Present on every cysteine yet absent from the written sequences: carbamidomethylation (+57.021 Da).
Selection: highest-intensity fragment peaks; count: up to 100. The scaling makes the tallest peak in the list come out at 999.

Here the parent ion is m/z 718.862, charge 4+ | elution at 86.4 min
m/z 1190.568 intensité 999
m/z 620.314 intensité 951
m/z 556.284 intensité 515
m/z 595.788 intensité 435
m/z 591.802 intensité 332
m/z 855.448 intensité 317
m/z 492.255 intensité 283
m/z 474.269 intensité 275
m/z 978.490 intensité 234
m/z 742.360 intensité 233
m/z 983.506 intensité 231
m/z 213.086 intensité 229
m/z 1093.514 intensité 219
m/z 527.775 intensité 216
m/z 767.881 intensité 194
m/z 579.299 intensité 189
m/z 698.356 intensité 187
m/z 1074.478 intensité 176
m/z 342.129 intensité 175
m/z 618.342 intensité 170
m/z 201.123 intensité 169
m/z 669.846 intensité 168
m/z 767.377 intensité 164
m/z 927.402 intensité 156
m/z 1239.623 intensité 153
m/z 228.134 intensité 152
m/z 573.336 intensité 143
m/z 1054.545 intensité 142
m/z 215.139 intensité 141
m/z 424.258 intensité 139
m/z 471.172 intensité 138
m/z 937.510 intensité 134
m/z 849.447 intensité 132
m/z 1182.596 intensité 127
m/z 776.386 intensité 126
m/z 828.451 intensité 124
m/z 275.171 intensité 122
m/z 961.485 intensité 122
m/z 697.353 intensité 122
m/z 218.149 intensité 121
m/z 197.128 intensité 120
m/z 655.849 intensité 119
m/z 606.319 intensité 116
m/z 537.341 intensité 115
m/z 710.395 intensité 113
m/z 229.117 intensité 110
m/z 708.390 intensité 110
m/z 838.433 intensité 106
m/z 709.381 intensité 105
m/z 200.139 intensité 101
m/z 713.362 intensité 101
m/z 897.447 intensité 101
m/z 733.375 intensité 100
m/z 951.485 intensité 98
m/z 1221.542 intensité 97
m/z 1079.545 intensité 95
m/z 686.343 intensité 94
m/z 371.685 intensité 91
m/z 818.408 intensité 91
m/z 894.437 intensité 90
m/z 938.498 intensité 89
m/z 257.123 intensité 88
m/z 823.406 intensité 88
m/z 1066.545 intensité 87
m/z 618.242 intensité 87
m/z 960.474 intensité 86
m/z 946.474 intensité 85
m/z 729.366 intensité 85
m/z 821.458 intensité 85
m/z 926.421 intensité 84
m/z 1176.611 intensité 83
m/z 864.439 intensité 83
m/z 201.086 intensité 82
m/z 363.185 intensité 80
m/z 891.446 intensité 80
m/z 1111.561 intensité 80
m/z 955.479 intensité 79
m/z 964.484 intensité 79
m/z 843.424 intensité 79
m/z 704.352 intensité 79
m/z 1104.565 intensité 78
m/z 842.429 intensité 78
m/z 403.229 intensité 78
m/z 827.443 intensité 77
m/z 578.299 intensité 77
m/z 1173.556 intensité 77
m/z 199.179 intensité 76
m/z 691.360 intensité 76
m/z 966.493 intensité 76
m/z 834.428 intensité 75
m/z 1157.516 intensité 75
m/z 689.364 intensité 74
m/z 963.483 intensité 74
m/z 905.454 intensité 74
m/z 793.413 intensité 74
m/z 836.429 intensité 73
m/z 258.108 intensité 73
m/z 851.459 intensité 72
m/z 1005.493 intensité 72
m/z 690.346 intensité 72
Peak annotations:
218.149: y2
275.171: y3
403.229: y4
474.269: y5
573.336: y6
849.447: y8
978.490: y9
1093.514: y10
1190.568: y11
595.788: y11(2+)
767.881: y15(2+)
579.299: b5
742.360: b6
371.685: b6(2+)
855.448: b7
983.506: b8
492.255: b8(2+)
1054.545: b9
527.775: b9(2+)
1111.561: b10
556.284: b10(2+)
1182.596: b11
591.802: b11(2+)
1239.623: b12
620.314: b12(2+)
669.846: b13(2+)
698.356: b14(2+)
767.377: b22(3+)
200.139: y2-H2O
201.123: y2-NH3
960.474: y9-H2O
776.386: b16-H2O(2+)
213.086: internal PD
228.134: internal AGV
229.117: internal EV
257.123: internal QAG
342.129: internal PDE
471.172: internal PDEE
618.242: internal PDEEF
Suggested sequence: RGHEVYIQAGAGVGSSIPDEEFVAQGAK
Confidence: high, 99%
Modified residues: none; Molecular formula: C125H194N36O42; Calculated mass: 2871.4151 Da; Explained intensity: 60%; Neutral mass: 2871.419 Da

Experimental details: Protease for the digest: trypsin. Fragmentation by HCD; spectra measured on Q Exactive Plus.